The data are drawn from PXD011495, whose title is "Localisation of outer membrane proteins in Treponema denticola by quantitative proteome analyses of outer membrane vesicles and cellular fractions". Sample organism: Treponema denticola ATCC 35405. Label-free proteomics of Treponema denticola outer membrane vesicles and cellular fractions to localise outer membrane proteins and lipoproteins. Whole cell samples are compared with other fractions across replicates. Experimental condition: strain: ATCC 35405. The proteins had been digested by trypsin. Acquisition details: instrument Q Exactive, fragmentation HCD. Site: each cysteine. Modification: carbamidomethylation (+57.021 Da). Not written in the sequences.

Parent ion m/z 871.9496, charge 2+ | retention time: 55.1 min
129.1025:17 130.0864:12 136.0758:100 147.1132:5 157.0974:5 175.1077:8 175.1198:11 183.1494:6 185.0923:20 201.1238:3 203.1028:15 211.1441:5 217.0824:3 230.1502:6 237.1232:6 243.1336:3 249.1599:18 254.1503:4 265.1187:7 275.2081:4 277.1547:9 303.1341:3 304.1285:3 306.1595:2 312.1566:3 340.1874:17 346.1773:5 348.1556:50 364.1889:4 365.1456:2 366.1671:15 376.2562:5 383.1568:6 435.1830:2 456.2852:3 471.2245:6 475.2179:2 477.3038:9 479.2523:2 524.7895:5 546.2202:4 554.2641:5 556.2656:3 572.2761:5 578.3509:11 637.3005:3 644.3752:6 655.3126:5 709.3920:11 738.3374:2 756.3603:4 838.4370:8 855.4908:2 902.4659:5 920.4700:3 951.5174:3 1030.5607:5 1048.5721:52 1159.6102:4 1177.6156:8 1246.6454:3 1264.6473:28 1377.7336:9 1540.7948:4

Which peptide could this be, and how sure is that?
TTYLSEPLEMTTTKK
P(correct): 99%

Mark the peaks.
  147.1132 y1
  275.2081 y2
  376.2562 y3
  477.3038 y4
  578.3509 y5
  709.3920 y6
  838.4370 y7
  951.5174 y8
  1048.5721 y9
  524.7895 y9^2
  1177.6156 y10
  1264.6473 y11
  1377.7336 y12
  1540.7948 y13
  203.1028 b2
  366.1671 b3
  479.2523 b4
  129.1025 y1-18
  130.0864 y1-17
  1030.5607 y9-18
  1159.6102 y10-18
  1246.6454 y11-18
  185.0923 b2-18
  348.1556 b3-18
  175.1077 a2
  183.1494 int(PL-28)
  201.1238 int(LS)
  211.1441 int(PL)
  217.0824 int(SE)
  230.1502 int(TK)
  237.1232 int(TY-28)
  243.1336 int(LE)
  249.1599 int(YL-28)
  265.1187 int(TY)
  277.1547 int(YL)
  340.1874 int(EPL)
  346.1773 int(YLS-18)
  364.1889 int(YLS)
  471.2245 int(PLEM)
  572.2761 int(PLEMT)
  136.0758 Imm-Y

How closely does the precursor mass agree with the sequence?
Expected m/z 871.9477; deviation +2.2 ppm.

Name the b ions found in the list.
b2, b3 and b4.